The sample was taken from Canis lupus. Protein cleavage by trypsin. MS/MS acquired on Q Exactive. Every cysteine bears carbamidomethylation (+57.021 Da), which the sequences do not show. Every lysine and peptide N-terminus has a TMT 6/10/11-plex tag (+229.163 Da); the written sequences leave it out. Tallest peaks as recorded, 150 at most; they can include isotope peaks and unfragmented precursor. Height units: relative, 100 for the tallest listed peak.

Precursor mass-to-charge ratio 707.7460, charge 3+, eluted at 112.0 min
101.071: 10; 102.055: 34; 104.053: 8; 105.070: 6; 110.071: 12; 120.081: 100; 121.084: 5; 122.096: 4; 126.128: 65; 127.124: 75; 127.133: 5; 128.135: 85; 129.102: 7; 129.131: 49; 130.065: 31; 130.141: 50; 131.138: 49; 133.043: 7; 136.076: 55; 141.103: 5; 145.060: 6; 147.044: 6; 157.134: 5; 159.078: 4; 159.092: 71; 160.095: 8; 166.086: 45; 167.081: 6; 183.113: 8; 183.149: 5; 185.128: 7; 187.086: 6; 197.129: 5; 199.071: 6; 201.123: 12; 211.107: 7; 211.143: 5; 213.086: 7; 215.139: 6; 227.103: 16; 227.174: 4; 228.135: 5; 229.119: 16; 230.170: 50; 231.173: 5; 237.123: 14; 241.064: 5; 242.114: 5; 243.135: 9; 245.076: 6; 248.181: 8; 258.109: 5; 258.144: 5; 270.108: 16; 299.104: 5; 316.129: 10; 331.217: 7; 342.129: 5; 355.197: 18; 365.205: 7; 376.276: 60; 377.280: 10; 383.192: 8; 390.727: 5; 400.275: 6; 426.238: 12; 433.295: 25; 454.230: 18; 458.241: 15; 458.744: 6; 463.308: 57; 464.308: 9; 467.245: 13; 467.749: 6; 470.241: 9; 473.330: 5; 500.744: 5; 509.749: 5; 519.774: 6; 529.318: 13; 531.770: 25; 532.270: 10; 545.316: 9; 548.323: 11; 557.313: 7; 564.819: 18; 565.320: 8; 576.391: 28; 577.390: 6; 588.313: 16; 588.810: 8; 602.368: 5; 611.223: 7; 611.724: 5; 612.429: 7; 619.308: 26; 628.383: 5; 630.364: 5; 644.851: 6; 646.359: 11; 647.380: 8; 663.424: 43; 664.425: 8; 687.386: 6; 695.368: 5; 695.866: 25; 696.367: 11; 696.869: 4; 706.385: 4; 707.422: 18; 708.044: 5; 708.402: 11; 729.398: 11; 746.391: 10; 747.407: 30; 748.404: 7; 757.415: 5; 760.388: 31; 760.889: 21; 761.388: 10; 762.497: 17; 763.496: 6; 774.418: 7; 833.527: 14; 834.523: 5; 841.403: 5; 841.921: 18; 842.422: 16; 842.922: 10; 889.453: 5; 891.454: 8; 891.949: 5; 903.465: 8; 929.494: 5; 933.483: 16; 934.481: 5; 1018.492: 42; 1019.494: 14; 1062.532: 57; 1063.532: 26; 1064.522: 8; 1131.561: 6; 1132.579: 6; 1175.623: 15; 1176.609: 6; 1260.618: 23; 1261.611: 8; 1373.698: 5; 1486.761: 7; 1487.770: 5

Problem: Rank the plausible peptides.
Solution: DSITTWEILAVSLSK
Probability: 0.99

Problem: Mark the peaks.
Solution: immonium E 102.055; reporter ion 126.128; reporter ion 127.124; reporter ion 127.133; reporter ion 128.135; reporter ion 129.131; reporter ion 130.141; reporter ion 131.138; immonium W 159.092; immonium W isotope 160.095; cleaved tag 230.170; cleaved tag isotope 231.173; internal AVS 258.144; y1 376.276; y1 isotope 377.280; y2 463.308; y2 isotope 464.308; b3 545.316; y3 576.391; y3 isotope 577.390; b4 646.359; y4 663.424; y4 isotope 664.425; b5-H2O 729.398; b5 747.407; b5 isotope 748.404; y5 762.497; y5 isotope 763.496; y6 833.527; y6 isotope 834.523; b6 933.483; b6 isotope 934.481; b7 1062.532; b7 isotope 1063.532; b8 1175.623